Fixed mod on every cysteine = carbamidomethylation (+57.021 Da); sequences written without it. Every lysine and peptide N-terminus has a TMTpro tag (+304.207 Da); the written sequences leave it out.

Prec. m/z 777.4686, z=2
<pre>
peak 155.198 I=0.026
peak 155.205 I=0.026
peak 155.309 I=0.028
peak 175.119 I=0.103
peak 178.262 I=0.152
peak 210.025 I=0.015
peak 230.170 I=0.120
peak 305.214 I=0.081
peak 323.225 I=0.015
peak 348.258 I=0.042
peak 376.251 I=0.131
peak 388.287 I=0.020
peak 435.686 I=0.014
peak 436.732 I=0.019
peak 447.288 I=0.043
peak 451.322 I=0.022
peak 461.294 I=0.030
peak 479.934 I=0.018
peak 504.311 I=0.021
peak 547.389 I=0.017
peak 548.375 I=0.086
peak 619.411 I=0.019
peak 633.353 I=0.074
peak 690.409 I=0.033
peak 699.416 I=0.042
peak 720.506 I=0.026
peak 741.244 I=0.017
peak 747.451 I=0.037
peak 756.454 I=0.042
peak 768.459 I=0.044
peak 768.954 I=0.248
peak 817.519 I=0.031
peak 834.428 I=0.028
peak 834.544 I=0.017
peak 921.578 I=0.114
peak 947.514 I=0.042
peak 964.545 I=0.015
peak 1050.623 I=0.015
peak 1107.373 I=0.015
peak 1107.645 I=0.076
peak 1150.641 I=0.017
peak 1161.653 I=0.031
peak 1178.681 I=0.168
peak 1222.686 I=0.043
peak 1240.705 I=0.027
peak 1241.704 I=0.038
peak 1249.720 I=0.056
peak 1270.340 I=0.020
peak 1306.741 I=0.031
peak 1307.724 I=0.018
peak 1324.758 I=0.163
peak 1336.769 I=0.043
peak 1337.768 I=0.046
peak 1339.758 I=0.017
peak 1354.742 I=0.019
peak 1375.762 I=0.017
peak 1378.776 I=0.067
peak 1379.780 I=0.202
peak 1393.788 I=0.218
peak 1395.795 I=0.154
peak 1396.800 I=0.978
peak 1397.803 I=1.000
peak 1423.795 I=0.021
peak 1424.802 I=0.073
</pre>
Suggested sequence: AAGESNLKR
Match confidence: 99%
Calculated monoisotopic mass: 1552.9182 Da; Precursor error: +2.8 ppm; Matched intensity: 26%; Bonds covered: 8 of 8; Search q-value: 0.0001; Residues whose order the peaks leave open: none
Assigned peaks: precursor-NH3(2+) 768.954, y(8) 1178.681, b(1) 376.251, y(5) 921.578, y(1) 175.119, whole tag 305.214, y(7) 1107.645, b(4) 633.353, precursor-H2O(2+) 768.459, b(2) 447.288, a(1) 348.258, b(7) 947.514, b(8)(2+) 690.409, y(8)-NH3 1161.653, y(4)-NH3 817.519, y(5)(2+) 461.294, b(6) 834.428, y(3) 720.506, b(3) 504.311, y(4) 834.544, y(6) 1050.623

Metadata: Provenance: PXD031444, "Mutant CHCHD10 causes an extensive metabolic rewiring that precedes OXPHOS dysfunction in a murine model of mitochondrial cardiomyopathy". The material is from Mus musculus. Sample details: material: heart. The protease used was trypsin. Tandem mass spectra were obtained on Orbitrap Fusion Lumos by means of HCD fragmentation.